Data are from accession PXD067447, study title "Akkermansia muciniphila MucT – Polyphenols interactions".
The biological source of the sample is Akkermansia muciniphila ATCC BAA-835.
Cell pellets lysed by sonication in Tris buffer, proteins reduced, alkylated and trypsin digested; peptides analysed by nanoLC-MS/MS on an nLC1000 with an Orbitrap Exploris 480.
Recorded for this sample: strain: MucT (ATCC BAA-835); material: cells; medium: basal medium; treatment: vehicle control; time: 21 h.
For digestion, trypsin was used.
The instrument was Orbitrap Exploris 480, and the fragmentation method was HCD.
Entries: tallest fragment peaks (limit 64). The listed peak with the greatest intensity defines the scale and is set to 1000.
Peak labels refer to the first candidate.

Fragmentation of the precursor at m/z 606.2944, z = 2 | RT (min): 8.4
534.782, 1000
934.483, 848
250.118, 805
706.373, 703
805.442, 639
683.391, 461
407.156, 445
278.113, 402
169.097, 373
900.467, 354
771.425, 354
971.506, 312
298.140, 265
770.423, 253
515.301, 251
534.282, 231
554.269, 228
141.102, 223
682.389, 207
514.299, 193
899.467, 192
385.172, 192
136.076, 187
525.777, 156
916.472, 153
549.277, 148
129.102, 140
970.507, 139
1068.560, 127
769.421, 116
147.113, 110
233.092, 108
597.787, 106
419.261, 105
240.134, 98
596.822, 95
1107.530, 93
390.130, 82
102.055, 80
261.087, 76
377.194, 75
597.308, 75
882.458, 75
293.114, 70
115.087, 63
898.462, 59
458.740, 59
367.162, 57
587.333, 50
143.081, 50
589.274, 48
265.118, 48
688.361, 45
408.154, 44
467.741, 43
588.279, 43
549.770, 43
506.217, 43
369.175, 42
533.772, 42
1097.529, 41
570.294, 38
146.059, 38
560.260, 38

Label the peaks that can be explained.
147.113: y1 +K, 419.261: y4 +GSK, 706.373: y7 +TGE, 805.442: y8 +V, 934.483: y9 +E, 467.741: y9(2+), 549.277: y10(2+) +Y, 278.113: b2 +NY, 407.156: b3 +E, 129.102: y1-H2O, 688.361: y7-H2O, 916.472: y9-H2O, 458.740: y9-H2O(2+), 261.087: b2-NH3, 390.130: b3-NH3, 250.118: a2, 597.787: precursor-NH3(2+), 265.118: internal YE-CO, 293.114: internal YE, 102.055: imm(E), 136.076: imm(Y)

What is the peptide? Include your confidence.
NYEVTGEGSKK
Est. probability: 0.90

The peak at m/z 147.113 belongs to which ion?
m/z 147.113 represents y1, namely the last residue (K), charge 1+.